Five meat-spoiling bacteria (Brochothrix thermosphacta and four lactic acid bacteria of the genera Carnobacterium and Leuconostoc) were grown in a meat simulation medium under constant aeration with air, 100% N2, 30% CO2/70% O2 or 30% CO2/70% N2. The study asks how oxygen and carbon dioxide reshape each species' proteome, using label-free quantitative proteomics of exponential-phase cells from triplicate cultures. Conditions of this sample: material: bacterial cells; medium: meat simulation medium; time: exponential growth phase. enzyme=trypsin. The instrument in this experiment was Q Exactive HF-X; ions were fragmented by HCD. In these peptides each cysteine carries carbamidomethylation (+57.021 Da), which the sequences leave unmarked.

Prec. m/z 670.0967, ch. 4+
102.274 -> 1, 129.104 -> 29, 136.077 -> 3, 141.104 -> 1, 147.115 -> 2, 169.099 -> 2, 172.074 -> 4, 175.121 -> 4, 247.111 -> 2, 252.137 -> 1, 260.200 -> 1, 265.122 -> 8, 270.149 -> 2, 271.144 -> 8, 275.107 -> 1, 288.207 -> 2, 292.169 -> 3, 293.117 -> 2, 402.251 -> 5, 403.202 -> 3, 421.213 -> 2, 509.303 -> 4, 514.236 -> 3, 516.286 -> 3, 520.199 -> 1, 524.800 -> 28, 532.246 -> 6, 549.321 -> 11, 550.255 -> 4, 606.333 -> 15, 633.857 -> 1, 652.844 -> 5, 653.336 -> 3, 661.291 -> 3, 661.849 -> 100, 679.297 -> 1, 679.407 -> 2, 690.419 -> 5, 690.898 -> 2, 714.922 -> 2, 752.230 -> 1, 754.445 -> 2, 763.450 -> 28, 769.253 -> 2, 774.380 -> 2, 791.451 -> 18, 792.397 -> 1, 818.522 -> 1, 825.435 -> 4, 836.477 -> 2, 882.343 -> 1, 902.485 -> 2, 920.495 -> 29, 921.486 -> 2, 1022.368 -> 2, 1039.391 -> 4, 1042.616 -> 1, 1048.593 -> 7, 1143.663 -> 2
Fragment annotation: 147.115 y1+ +K; 260.200 y2+ +I; 818.522 y7+; 1042.616 y9+ +SH; 1143.663 y10+ +T; 679.407 y12++ +TI; 714.922 y13++ +A; 763.450 y14++ +P; 509.303 y14+++; 172.074 b2+ +NG; 271.144 b3+ +V; 1039.391 b9+; 129.104 y1-H2O+; 754.445 y14-H2O++; 1022.368 b9-NH3+; 136.077 Imm-Y
Likeliest peptide: NGVYDM[Oxidation]DNNIPATITSHKPGYLIK
Reliability: 0.99
Modified residues: oxidation on M6; Elemental formula: C118H185N31O38S; Bond coverage: 11 of 23; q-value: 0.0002; Residues the ladder does not order: N1-G2, Y4-N9, T13-I14, S16-H17, K18-L22
Probable second peptide in the scan: EYKEELFNLR, 2+, precursor 670.86. Ions: 175.121 y1+; 288.207 y2+; 293.117 b2+; 402.251 y3+; 421.213 b3+; 549.321 y4+; 550.255 b4+; 679.297 b5+; 791.451 y6+; 920.495 y7+; 1048.593 y8+